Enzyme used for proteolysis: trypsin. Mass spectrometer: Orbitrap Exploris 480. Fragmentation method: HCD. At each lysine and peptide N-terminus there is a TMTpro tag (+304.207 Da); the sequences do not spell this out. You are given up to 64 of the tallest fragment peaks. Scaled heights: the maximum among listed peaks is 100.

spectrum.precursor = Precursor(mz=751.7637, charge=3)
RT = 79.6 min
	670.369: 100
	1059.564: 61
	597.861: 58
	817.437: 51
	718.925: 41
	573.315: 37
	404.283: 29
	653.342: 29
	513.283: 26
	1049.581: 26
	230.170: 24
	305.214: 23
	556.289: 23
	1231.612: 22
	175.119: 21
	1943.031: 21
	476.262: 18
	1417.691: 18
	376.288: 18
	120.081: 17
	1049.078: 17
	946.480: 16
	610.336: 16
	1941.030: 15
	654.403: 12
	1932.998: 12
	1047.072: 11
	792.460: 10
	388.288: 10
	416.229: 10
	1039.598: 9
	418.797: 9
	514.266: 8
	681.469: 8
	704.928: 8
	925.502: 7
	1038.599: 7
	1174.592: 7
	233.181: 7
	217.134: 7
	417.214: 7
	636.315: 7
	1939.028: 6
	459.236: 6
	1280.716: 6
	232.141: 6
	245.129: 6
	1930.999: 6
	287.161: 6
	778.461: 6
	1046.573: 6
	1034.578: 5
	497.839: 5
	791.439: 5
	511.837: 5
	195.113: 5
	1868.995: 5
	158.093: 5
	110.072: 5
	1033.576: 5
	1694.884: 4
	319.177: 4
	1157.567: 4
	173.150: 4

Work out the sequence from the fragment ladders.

Neutral precursor mass: 2252.269 Da, from m/z 751.7637 at charge 3+.

Reading the y ions from the C-terminus, with water plus a proton (19.018) as the start:
y1 175.119: +156.101 = R
y2 232.141: +57.022 = G
y4 476.262: +244.121 = maybe F + P, or L/I + M; order not shown
y5 573.315: +97.053 = P
y6 670.369: +97.054 = P
y7 817.437: +147.068 = F
y8 946.480: +129.043 = E
y9 1059.564: +113.084 = L/I
y10 1174.592: +115.028 = D
y11 1231.612: +57.020 = G
y12 1417.691: +186.079 = W
Gap between the last y ion and the whole peptide (MH+): 835.59 = maybe K(+304.21) + V, after taking off the terminal +304.21; order not shown

Result: [835.59 Da]WGDLEFPP[244.121 Da]GR, incomplete where a mass is shown. Leu and Ile weigh the same, so both are written L.

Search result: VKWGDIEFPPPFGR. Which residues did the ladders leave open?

(+304.21)-VK(+304.21) weighs 835.578, for the gap of 835.59.
PF weighs 244.121, for the gap of 244.121.
Whole peptide: calculated 2252.260 Da, measured 2252.269.

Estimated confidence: 99%
Labelled peaks:
120.081	imm(F)
158.093	y1-17
175.119	y1
195.113	int(PP)
217.134	int(FP-28)
232.141	y2
245.129	int(FP)
287.161	y5^2
305.214	tag ion
376.288	a1
404.283	b1
418.797	b2^2
459.236	y4-17
476.262	y4
511.837	b3^2
556.289	y5-17
573.315	y5
597.861	b5^2
653.342	y6-17
654.403	b6^2
670.369	y6
718.925	b7^2
791.439	int(KWGD)
792.460	b8^2
817.437	y7
925.502	y13^2
946.480	y8
1059.564	y9
1157.567	y10-17
1174.592	y10
1231.612	y11
1417.691	y12